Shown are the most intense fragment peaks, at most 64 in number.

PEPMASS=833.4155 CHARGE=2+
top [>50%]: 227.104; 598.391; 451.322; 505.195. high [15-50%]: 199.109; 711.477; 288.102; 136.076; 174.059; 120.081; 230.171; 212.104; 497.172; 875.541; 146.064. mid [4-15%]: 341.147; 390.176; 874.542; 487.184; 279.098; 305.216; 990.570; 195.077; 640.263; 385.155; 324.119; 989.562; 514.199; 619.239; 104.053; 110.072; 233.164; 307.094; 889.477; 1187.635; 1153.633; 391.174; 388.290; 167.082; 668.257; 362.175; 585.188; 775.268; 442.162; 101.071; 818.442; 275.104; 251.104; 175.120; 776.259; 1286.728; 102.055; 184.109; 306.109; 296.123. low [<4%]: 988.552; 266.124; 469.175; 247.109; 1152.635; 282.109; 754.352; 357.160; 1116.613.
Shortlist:
1. [Acetyl]-MNPEYDYLFK[TMTpro] (0.99)
Chemical formula: C72[13C]7H113N13[15N]2O22S
Mass error: +5.0 ppm
Matched intensity: 75%
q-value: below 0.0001
Peak annotations: 451.32 y1 | 598.39 y2 | 711.48 y3 | 874.54 y4 | 989.56 y5 | 1152.64 y6 | 174.06 b1 | 288.10 b2 | 385.16 b3 | 514.20 b4 | 497.17 b4-NH3 | 775.27 b6-NH3 | 146.06 a1 | 357.16 a3 | 184.11 internal NP-CO | 199.11 internal PE-CO | 212.10 internal NP | 227.10 internal PE | 251.10 internal YD-CO | 279.10 internal YD | 341.15 internal NPE | 442.16 internal YDY | 505.20 internal PEYD | 668.26 internal PEYDY | 102.06 immonium E | 104.05 immonium M | 120.08 immonium F | 136.08 immonium Y | 305.22 whole tag | 990.57 y5 M+1

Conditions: The sample was obtained from Mus musculus. Experimental condition: material: medial prefrontal cortex. Protease for the digest: trypsin. The measurements were made on Orbitrap Fusion Lumos.